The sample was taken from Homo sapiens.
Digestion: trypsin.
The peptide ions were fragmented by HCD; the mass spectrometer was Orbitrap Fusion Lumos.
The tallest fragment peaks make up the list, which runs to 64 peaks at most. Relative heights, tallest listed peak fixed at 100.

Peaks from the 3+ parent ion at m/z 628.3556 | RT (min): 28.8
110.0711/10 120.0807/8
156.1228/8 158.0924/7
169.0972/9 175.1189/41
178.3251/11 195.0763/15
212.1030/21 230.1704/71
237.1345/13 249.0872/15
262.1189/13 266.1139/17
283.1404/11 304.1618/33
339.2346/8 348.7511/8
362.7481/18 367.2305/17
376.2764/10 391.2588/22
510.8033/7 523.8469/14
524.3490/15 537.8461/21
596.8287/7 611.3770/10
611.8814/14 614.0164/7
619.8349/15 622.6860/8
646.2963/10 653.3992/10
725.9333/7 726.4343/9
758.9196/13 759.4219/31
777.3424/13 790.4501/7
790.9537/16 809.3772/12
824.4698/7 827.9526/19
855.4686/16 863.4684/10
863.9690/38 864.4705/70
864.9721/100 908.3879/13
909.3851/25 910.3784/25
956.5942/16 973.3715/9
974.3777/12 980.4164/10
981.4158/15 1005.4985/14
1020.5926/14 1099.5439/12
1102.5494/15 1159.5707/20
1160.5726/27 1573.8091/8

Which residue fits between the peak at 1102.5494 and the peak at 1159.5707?
The residue matching the gap of 57.0213 is glycine (G), residue mass 57.0215.

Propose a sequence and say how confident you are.
(tmt)-HK(tmt)GPPVFTQEER
Chance of being right: 99%

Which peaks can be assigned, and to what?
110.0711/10 [imm H] 120.0807/8 [imm F]
156.1228/8 [none] 158.0924/7 [y1-NH3]
169.0972/9 [none] 175.1189/41 [y1]
178.3251/11 [none] 195.0763/15 [none]
212.1030/21 [none] 230.1704/71 [cleaved tag]
237.1345/13 [none] 249.0872/15 [none]
262.1189/13 [none] 266.1139/17 [none]
283.1404/11 [none] 304.1618/33 [y2]
339.2346/8 [a1] 348.7511/8 [none]
362.7481/18 [b2(2+)] 367.2305/17 [b1]
376.2764/10 [none] 391.2588/22 [b3(2+)]
510.8033/7 [none] 523.8469/14 [none]
524.3490/15 [none] 537.8461/21 [b6(2+)]
596.8287/7 [none] 611.3770/10 [b7(2+)]
611.8814/14 [b7(2+) 13C] 614.0164/7 [none]
619.8349/15 [none] 622.6860/8 [parent-NH3(3+)]
646.2963/10 [none] 653.3992/10 [b8-NH3(2+)]
725.9333/7 [b9(2+)] 726.4343/9 [b9(2+) 13C]
758.9196/13 [y11(2+)] 759.4219/31 [none]
777.3424/13 [none] 790.4501/7 [b10(2+)]
790.9537/16 [none] 809.3772/12 [y6]
824.4698/7 [none] 827.9526/19 [none]
855.4686/16 [none] 863.4684/10 [none]
863.9690/38 [none] 864.4705/70 [none]
864.9721/100 [none] 908.3879/13 [none]
909.3851/25 [none] 910.3784/25 [none]
956.5942/16 [none] 973.3715/9 [none]
974.3777/12 [none] 980.4164/10 [none]
981.4158/15 [none] 1005.4985/14 [y8]
1020.5926/14 [none] 1099.5439/12 [none]
1102.5494/15 [y9] 1159.5707/20 [y10]
1160.5726/27 [y10 13C] 1573.8091/8 [none]

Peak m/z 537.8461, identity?
m/z 537.8461 represents b6(2+), namely the first 6 residues (HKGPPV), charge 2+.